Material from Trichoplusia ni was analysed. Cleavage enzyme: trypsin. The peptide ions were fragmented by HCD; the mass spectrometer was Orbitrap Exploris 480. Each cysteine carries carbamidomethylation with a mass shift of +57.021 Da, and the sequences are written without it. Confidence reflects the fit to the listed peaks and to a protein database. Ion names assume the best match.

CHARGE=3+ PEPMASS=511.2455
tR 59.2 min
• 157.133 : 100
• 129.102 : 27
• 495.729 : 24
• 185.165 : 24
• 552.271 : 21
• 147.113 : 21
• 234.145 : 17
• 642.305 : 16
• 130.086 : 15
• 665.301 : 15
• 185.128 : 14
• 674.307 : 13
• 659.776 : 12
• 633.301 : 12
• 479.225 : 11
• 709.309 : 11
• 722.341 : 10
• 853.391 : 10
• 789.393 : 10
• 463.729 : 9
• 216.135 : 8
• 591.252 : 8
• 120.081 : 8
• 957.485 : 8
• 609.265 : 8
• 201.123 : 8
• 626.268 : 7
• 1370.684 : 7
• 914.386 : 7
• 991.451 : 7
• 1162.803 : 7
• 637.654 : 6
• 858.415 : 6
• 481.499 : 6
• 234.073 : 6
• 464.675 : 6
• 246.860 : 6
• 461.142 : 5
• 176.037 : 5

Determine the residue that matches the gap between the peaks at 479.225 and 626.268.
The spacing of 147.043 matches methionine (M) with oxidation, whose residue mass is 147.035.

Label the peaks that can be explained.
y1 147.113
y2 234.145
y4 479.225
y5 626.268
y7 853.391
y8++ 495.729
y9++ 552.271
y11++ 674.307
b2 185.128
y1-H2O 129.102
y1-NH3 130.086
y2-H2O 216.135
y7-CH4SO 789.393
y8-CH4SO++ 463.729
y11-CH4SO++ 642.305
y11-H2O++ 665.301
y12-NH3++ 722.341
a2 157.133

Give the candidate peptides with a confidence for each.
AIEDIHNLM[Oxidation]NMSK - 95%

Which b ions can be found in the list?
b2.

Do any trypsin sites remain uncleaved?
Missed sites: 0.